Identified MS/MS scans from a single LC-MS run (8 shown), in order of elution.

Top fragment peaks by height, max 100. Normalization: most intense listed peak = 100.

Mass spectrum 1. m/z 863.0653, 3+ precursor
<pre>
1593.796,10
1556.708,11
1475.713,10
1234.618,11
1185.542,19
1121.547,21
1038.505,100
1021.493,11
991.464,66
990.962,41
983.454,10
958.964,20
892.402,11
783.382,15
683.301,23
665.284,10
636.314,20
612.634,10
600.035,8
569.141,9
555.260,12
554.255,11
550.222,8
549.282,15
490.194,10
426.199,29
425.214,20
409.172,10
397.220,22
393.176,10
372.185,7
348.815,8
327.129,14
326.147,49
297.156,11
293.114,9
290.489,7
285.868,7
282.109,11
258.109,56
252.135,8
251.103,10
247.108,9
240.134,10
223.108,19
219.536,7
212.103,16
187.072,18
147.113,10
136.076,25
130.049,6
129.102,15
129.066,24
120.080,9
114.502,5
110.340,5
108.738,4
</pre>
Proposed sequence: AGEYSVPNNVEEIM(ox)PSAFSNC(cam)KK
ID confidence: 90%
Precursor mass error: +0.4 ppm
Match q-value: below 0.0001
Measured neutral mass: 2586.174 Da
Peak annotations:
120.080,imm(F)
129.066,b2
129.102,y1-H2O
136.076,imm(Y)
147.113,y1
258.109,b3
326.147,int PNN
393.176,int SAFS
425.214,int VPNN
490.194,b5-H2O
549.282,y4
554.255,int PNNVE
636.314,y5
683.301,int PNNVEE
783.382,y6
958.964,y17-CH4SO++
990.962,y17++
991.464,y17++ iso1
1038.505,y9
1121.547,y10-CH4SO
1185.542,y10
1234.618,y11-CH4SO
1556.708,y13

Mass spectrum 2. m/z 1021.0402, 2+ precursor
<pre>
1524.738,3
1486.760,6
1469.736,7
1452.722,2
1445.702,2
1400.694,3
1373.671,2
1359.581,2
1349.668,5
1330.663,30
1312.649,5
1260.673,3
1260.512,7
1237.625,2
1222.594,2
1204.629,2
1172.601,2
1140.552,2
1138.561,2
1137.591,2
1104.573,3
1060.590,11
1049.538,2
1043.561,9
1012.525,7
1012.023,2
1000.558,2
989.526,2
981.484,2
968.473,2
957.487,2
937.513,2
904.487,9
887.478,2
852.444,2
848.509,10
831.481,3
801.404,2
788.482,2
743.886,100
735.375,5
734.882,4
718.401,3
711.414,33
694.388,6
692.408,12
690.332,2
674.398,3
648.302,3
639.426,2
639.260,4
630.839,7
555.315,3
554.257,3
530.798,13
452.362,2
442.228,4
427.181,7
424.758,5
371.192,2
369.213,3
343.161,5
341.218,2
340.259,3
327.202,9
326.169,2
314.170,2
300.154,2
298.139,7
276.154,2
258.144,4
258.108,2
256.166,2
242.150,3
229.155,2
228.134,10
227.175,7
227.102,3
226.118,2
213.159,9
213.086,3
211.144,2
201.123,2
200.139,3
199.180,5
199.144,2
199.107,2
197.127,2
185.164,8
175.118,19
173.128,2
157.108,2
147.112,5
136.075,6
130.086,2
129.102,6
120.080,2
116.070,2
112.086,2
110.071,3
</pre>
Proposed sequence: VINLDPEAEPDIYGAIRR
ID confidence: 99%
Precursor mass error: +0.9 ppm
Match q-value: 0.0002
Measured neutral mass: 2040.066 Da
Peak annotations:
112.086,imm(R-NH3)
136.075,imm(Y)
157.108,y1-H2O
175.118,y1
185.164,a2
199.107,int PE-CO
200.139,int IN-CO
213.086,int DP
213.159,b2
227.102,int PE
228.134,int IN
242.150,int GAI
298.139,int PEA
326.169,int LDP
327.202,b3
341.218,int INL
343.161,int NLD
427.181,int PEAE
530.798,y9++
555.315,b5
630.839,y11++
639.260,int PEAEPD
718.401,y6-NH3
734.882,y13-H2O++
735.375,y13-NH3++
743.886,y13++
801.404,y14++
831.481,y7-NH3
848.509,y7
852.444,b8
981.484,b9
1012.023,parent-H2O++
1012.525,parent-NH3++
1043.561,y9-NH3
1060.590,y9
1172.601,y10-NH3
1260.673,y11
1469.736,b13
1486.760,y13

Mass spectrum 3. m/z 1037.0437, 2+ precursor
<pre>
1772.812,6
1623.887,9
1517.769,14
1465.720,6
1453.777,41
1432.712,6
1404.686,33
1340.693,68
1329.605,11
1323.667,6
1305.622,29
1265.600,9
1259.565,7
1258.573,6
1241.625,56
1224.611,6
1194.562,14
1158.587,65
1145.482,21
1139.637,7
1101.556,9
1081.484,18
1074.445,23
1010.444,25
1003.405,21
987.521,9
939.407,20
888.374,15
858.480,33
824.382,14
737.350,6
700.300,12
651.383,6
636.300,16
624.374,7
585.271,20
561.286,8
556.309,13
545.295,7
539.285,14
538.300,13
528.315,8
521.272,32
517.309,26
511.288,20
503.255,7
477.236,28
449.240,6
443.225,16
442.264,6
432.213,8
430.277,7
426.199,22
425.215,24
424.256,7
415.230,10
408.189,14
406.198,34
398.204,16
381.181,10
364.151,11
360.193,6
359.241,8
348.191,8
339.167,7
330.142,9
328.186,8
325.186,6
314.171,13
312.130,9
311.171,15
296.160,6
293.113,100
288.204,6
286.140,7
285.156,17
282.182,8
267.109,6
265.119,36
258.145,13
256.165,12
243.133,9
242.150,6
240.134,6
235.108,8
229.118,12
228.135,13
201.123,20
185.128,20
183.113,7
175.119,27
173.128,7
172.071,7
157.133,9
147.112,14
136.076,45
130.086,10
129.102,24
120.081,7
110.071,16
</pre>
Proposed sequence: LSANGLIVM(ox)GNEGNGISAAIR
ID confidence: 99%
Precursor mass error: +2.1 ppm
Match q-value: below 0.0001
Measured neutral mass: 2072.073 Da
Peak annotations:
173.128,a2
175.119,y1
183.113,b2-H2O
201.123,b2
240.134,int GIS-H2O
256.165,int AAI
258.145,int GIS
285.156,int NGL
288.204,y2
330.142,int SANG
359.241,y3
360.193,int IVM(ox)
415.230,a5
425.215,b5-H2O
426.199,b5-NH3
430.277,y4
443.225,b5
517.309,y5
528.315,a6
538.300,b6-H2O
539.285,b6-NH3
556.309,b6
651.383,b7-H2O
858.480,y9
987.521,y10
1101.556,y11
1158.587,y12
1241.625,y13-CH4SO
1305.622,y13
1340.693,y14-CH4SO
1404.686,y14
1453.777,y15-CH4SO
1517.769,y15
1623.887,y17-CH4SO

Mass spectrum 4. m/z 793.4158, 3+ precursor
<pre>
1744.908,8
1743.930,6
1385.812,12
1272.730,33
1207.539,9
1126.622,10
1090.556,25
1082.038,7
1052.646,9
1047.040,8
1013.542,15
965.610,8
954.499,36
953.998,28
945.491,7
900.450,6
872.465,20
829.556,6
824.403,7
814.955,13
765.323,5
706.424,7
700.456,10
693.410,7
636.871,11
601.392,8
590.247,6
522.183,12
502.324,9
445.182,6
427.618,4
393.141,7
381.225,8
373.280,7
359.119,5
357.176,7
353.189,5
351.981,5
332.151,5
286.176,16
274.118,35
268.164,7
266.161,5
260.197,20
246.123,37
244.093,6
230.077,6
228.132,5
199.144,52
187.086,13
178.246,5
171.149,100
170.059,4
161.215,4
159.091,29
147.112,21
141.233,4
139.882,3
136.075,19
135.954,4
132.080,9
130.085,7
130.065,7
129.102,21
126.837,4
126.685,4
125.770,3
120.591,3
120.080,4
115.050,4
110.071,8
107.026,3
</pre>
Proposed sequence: VVSWYDNEIGYSHKVVELIK
ID confidence: 99%
Precursor mass error: -2.6 ppm
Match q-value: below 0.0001
Measured neutral mass: 2377.226 Da
Peak annotations:
110.071,imm(H)
129.102,y1-H2O
130.085,y1-NH3
136.075,imm(Y)
147.112,y1
159.091,imm(W)
171.149,a2
199.144,b2
230.077,int DN
244.093,int NE
246.123,int SW-CO
260.197,y2
266.161,int HK
268.164,b3-H2O
274.118,int SW
286.176,b3
357.176,int NEI
359.119,int DNE
373.280,y3
393.141,int YDN
445.182,int GYSH
502.324,y4
522.183,int YDNE
601.392,y5
636.871,y11++
693.410,y12++
700.456,y6
814.955,y14++
872.465,y15++
945.491,y16-NH3++
953.998,y16++
954.499,y16++ iso1
965.610,y8
1047.040,y17++
1052.646,y9
1082.038,y18-NH3++
1090.556,y18++
1272.730,y11
1385.812,y12
1743.930,y15

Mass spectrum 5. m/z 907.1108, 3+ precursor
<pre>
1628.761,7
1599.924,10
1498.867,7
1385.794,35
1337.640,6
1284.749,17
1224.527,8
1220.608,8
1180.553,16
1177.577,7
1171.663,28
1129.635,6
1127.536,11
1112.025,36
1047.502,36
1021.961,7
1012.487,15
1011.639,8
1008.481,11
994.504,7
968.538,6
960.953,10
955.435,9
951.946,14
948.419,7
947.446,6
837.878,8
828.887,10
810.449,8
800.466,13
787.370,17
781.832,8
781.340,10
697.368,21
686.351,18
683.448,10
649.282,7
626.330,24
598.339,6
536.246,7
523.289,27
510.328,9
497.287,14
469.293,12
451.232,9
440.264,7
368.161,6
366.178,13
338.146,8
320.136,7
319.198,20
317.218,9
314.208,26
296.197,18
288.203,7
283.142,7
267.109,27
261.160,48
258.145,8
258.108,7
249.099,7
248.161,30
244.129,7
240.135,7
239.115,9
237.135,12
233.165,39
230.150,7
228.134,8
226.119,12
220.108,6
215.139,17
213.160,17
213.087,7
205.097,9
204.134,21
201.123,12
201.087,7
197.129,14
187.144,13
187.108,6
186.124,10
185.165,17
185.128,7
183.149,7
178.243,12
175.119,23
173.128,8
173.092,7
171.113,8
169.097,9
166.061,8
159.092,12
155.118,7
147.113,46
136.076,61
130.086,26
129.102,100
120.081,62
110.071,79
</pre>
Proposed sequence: LFVHEAIMTGGRDDNYTLYGFATK
ID confidence: 99%
Precursor mass error: -0.2 ppm
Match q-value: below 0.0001
Measured neutral mass: 2718.311 Da
Peak annotations:
110.071,imm(H)
120.081,imm(F)
129.102,y1-H2O
130.086,y1-NH3
136.076,imm(Y)
147.113,y1
173.092,int AT
185.128,int AI
187.144,int TL-CO
197.129,int TL-H2O
201.087,int EA
205.097,int GF
215.139,int TL
230.150,y2-H2O
233.165,a2
237.135,int VH
239.115,int HE-CO
248.161,y2
249.099,int HE-H2O
261.160,b2
267.109,int HE
319.198,y3
320.136,int HEA-H2O
338.146,int HEA
366.178,int VHE
368.161,int YGF
451.232,int HEAI
469.293,a4
497.287,b4
523.289,y5
598.339,a5
626.330,b5
686.351,y6
697.368,b6
787.370,y21+++
810.449,b7
828.887,b15++
951.946,b17-H2O++
955.435,y17++
960.953,b17++
1008.481,b18-H2O++
1047.502,y19++
1112.025,y20++
1127.536,b20++
1180.553,y21++
Looks chimeric with: LVTITIC(cam)TARPGIVIGK (2+), giving y2 204.134, b2 213.160, b3 314.208, y3 317.218, y7 683.448, b10 1129.635, y11 1171.663, y12 1284.749, y13 1385.794, y15 1599.924

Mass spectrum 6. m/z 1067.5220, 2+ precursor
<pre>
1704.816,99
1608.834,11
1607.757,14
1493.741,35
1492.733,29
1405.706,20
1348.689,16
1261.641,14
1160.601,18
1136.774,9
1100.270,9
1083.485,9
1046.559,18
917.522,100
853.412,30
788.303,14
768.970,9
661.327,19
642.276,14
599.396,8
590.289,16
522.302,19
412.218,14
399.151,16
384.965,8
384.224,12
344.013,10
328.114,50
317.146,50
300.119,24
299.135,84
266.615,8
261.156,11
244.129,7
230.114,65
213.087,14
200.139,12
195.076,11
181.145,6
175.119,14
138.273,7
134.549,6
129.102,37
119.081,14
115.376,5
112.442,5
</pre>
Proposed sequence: TQSLPDSGSTNEPNALSFLR
ID confidence: 99%
Precursor mass error: -2.1 ppm
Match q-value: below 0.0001
Measured neutral mass: 2133.029 Da
Peak annotations:
175.119,y1
213.087,b2-NH3
230.114,b2
299.135,b3-H2O
300.119,b3-NH3
317.146,b3
412.218,b4-H2O
522.302,y4
917.522,y8
1046.559,y9
1160.601,y10
1261.641,y11
1348.689,y12
1405.706,y13
1492.733,y14
1493.741,y14 iso1
1607.757,y15
1704.816,y16

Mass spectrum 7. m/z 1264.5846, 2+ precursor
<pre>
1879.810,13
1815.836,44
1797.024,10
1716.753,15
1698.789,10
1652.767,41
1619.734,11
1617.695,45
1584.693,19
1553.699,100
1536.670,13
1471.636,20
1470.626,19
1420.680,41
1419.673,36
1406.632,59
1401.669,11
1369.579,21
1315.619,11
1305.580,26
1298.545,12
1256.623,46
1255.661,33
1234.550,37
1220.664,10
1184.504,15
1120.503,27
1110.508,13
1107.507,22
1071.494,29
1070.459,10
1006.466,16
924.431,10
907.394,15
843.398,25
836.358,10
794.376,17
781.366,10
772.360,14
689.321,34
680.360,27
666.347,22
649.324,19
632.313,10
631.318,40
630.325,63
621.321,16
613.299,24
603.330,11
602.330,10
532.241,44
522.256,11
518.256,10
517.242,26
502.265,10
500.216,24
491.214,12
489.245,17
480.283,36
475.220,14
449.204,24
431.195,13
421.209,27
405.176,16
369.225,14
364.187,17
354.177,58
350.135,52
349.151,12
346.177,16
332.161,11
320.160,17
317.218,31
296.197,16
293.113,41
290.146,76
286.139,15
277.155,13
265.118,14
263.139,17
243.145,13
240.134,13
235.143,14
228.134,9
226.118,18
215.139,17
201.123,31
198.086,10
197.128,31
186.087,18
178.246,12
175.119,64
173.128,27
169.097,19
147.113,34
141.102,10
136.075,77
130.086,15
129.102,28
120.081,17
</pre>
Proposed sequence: SIYEGVYVFTANNYAM(ox)GNLDDR
ID confidence: 90%
Precursor mass error: +8.7 ppm
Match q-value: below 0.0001
Measured neutral mass: 2527.155 Da
Peak annotations:
120.081,imm(F)
136.075,imm(Y)
173.128,a2
175.119,y1
201.123,b2
286.139,int EGV
290.146,y2
320.160,int GVY
346.177,b3-H2O
349.151,int NYA
350.135,int YEG
364.187,b3
405.176,y3
449.204,int YEGV
475.220,b4-H2O
518.256,y4
532.241,b5-H2O
621.321,a6
649.324,b6
689.321,y6
772.360,y7-CH4SO
794.376,b7-H2O
836.358,y7
843.398,y8-CH4SO
907.394,y8
1006.466,y9-CH4SO
1070.459,y9
1120.503,y10-CH4SO
1184.504,y10
1234.550,y11-CH4SO
1298.545,y11
1305.580,y12-CH4SO
1369.579,y12
1406.632,y13-CH4SO
1470.626,y13
1471.636,y13 iso1
1553.699,y14-CH4SO
1617.695,y14
1652.767,y15-CH4SO
1716.753,y15
1815.836,y16-CH4SO

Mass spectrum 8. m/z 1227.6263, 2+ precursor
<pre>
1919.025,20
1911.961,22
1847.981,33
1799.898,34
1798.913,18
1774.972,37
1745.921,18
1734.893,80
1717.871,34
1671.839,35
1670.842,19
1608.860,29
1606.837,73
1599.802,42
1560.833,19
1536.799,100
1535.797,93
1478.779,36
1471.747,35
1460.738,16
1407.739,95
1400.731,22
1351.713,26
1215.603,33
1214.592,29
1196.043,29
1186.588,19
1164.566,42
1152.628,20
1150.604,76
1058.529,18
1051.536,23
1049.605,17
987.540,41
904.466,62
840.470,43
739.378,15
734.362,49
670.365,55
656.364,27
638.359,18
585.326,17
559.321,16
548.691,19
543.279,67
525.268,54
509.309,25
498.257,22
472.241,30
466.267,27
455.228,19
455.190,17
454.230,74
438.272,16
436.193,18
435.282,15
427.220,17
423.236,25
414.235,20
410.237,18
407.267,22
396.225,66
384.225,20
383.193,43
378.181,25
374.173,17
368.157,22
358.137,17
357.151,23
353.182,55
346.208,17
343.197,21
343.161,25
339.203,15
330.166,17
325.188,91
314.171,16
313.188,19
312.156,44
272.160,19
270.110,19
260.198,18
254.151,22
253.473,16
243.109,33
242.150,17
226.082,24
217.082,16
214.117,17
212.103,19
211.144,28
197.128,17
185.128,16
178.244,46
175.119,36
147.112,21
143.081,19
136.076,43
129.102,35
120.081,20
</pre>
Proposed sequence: ESLAAAIQAGAGSIYFGIGQLNM(ox)R
ID confidence: 99%
Precursor mass error: +0.3 ppm
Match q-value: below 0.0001
Measured neutral mass: 2453.238 Da
Peak annotations:
120.081,imm(F)
136.076,imm(Y)
175.119,y1
214.117,int AAA
217.082,b2
254.151,int SLA-H2O
272.160,int SLA
312.156,b3-H2O
313.188,int AIQ
330.166,b3
343.197,int SLAA
383.193,b4-H2O
384.225,int AAIQ
436.193,y3
454.230,b5-H2O
472.241,b5
525.268,b6-H2O
543.279,b6
638.359,b7-H2O
656.364,b7
670.365,y6-CH4SO
734.362,y6
840.470,y8-CH4SO
904.466,y8
987.540,y9-CH4SO
1051.536,y9
1150.604,y10-CH4SO
1214.592,y10
1215.603,y10 iso1
1407.739,y13-CH4SO
1471.747,y13
1478.779,y14-CH4SO
1535.797,y15-CH4SO
1536.799,y15-CH4SO iso1
1599.802,y15
1606.837,y16-CH4SO
1670.842,y16
1671.839,y16 iso1
1734.893,y17-CH4SO
1798.913,y17
1847.981,y18-CH4SO
1911.961,y18
1919.025,y19-CH4SO

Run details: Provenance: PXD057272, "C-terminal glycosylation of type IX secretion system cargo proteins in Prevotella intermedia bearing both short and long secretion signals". organism=Prevotella intermedia ATCC 25611 = DSM 20706. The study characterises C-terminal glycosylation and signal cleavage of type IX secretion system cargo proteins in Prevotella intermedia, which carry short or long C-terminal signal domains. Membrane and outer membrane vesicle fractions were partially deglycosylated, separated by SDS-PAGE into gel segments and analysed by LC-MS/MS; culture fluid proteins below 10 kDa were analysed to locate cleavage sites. Sample details: strain: ATCC 25611; medium: brain-heart infusion and tryptic soy broth with hemin, vitamin K and cysteine; time: 24 h growth. The sample was digested using trypsin. The experiment used Orbitrap Fusion Lumos as its mass spectrometer.